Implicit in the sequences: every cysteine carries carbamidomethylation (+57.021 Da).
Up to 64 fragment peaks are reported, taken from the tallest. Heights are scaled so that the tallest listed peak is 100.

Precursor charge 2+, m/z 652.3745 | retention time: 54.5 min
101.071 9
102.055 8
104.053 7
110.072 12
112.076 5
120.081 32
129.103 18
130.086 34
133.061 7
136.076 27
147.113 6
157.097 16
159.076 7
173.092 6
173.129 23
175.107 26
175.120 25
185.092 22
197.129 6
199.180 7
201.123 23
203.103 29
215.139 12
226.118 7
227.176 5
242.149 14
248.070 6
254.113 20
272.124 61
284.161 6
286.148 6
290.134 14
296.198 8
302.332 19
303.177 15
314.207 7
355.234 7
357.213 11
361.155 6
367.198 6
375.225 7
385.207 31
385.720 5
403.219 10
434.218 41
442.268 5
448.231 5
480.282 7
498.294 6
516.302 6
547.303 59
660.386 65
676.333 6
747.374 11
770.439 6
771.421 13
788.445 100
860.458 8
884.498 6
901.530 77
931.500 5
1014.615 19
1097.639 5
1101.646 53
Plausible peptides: {"TTSLLQIIMQR": "99%"}
Modified residues: none
Chemical formula: C56H102N16O17S
Precursor error: +1.1 ppm
Backbone bonds with an ion: 9 of 10
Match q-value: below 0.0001
Protein: Uncharacterized protein (QR46_2356, A0A132NUC2)
Residues: 290-300
Species: Giardia duodenalis
Measured neutral mass: 1302.734 Da
Residues the ladder does not order: none
Fragment assignments:
101.071 9 Q immonium
102.055 8 n/a
104.053 7 M immonium
110.072 12 n/a
112.076 5 n/a
120.081 32 n/a
129.103 18 n/a
130.086 34 n/a
133.061 7 n/a
136.076 27 n/a
147.113 6 n/a
157.097 16 n/a
159.076 7 n/a
173.092 6 n/a
173.129 23 int. SL-CO
175.107 26 a2
175.120 25 y1
185.092 22 b2-H2O
197.129 6 n/a
199.180 7 int. LL-CO
201.123 23 int. SL
203.103 29 b2
215.139 12 n/a
226.118 7 n/a
227.176 5 int. LL
242.149 14 int. LQ
248.070 6 n/a
254.113 20 n/a
272.124 61 b3-H2O
284.161 6 n/a
286.148 6 y2-NH3
290.134 14 b3
296.198 8 int. SLL-H2O
302.332 19 n/a
303.177 15 y2
314.207 7 int. SLL
355.234 7 int. LLQ
357.213 11 n/a
361.155 6 n/a
367.198 6 n/a
375.225 7 a4
385.207 31 b4-H2O
385.720 5 n/a
403.219 10 b4
434.218 41 y3
442.268 5 int. SLLQ
448.231 5 n/a
480.282 7 n/a
498.294 6 b5-H2O
516.302 6 b5
547.303 59 y4
660.386 65 y5
676.333 6 n/a
747.374 11 n/a
770.439 6 n/a
771.421 13 y6-NH3
788.445 100 y6
860.458 8 n/a
884.498 6 y7-NH3
901.530 77 y7
931.500 5 n/a
1014.615 19 y8
1097.639 5 n/a
1101.646 53 y9

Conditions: Species sampled: Giardia duodenalis assemblage B. Recorded for this sample: strain: WBC6; material: trophozoites; genotype: wild type (untransfected); medium: modified TYI-S-33. Protein cleavage by trypsin. MS instrument: Q Exactive HF | fragmentation: HCD.